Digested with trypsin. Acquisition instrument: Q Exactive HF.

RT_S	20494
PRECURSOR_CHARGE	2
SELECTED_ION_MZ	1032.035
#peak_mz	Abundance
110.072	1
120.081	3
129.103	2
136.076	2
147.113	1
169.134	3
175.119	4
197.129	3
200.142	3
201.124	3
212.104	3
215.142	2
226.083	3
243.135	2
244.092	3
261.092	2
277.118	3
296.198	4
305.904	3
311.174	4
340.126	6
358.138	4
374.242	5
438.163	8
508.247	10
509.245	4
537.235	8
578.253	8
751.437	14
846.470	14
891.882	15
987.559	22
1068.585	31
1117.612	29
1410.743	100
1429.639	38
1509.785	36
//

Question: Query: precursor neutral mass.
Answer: 2062.055 Da [(m/z − 1.00728) × 2].

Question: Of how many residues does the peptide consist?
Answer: Peptide length = 17 residues.

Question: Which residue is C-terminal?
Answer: Residue: lysine (K).

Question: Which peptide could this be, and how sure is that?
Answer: ENNPVVFFEHVLTYNIK
How sure: almost certain

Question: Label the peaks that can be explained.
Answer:
* 147.113 = y1
* 374.242 = y3
* 751.437 = y6
* 987.559 = y8
* 1410.743 = y11
* 1509.785 = y12
* 244.092 = b2
* 358.138 = b3
* 129.103 = y1-18
* 226.083 = b2-18
* 340.126 = b3-18
* 438.163 = b4-17
* 537.235 = b5-17
* 169.134 = PV-28 internal
* 197.129 = PV internal
* 212.104 = NP internal
* 277.118 = FE internal
* 296.198 = PVV internal
* 311.174 = NPV internal
* 110.072 = imm H
* 120.081 = imm F
* 136.076 = imm Y